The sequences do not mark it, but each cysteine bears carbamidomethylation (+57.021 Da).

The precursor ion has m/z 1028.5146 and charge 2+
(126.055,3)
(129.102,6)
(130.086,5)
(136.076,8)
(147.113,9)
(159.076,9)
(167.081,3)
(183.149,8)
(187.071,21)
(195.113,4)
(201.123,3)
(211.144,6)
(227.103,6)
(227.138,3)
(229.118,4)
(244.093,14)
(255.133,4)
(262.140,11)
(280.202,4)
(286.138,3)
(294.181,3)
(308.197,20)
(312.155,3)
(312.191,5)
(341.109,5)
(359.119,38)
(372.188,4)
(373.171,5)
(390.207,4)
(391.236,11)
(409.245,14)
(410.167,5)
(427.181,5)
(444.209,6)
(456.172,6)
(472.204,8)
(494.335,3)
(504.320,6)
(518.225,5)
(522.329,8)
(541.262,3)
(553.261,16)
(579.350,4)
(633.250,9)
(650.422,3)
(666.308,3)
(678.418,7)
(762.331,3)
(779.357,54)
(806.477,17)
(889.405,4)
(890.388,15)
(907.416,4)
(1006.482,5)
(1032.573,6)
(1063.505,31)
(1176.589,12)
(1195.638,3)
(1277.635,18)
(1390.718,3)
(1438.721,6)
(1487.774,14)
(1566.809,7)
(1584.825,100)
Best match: DAGDLPPITIGVQPEYQDK (0.99)
Elemental formula: C91H142N22O32
Explained intensity: 84%
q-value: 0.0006
Ion assignments:
  129.102 y1-H2O+
  130.086 y1-NH3+
  136.076 Imm-Y
  147.113 y1+
  159.076 a2+
  183.149 int LP-CO
  187.071 b2+
  195.113 int PP
  201.123 int DL-CO
  211.144 int LP
  227.103 int PE
  229.118 int DL
  244.093 b3+
  262.140 y2+
  286.138 int GDL
  294.181 int PIT-H2O
  308.197 int LPP
  312.191 int PIT
  341.109 b4-H2O+
  359.119 b4+
  372.188 y3-H2O+
  373.171 y3-NH3+
  409.245 int PPIT
  444.209 a5+
  472.204 b5+
  518.225 int QPEY
  522.329 int PPITI
  553.261 y4+
  579.350 int PPITIG
  633.250 int PEYQD
  666.308 b7+
  762.331 y6-NH3+
  779.357 y6+
  889.405 y7-H2O+
  890.388 y7-NH3+
  907.416 y7+
  1006.482 y8+
  1063.505 y9+
  1176.589 y10+
  1277.635 y11+
  1390.718 y12+
  1487.774 y13+
  1566.809 y14-H2O+
  1584.825 y14+

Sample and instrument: Species in the dataset: Spodoptera frugiperda and Trichoplusia ni. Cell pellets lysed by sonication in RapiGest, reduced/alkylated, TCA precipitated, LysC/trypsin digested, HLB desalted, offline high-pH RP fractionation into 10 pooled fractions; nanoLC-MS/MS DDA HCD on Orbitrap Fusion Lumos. Sample details: strain: Sf21; material: cells; extract: tryptic peptides, high pH reversed-phase prefractionated; method: MaxQuant Andromeda peak list, HCD FTMS. The digest was prepared with trypsin. Charge deconvolution was applied to those fragments whose charge was readable.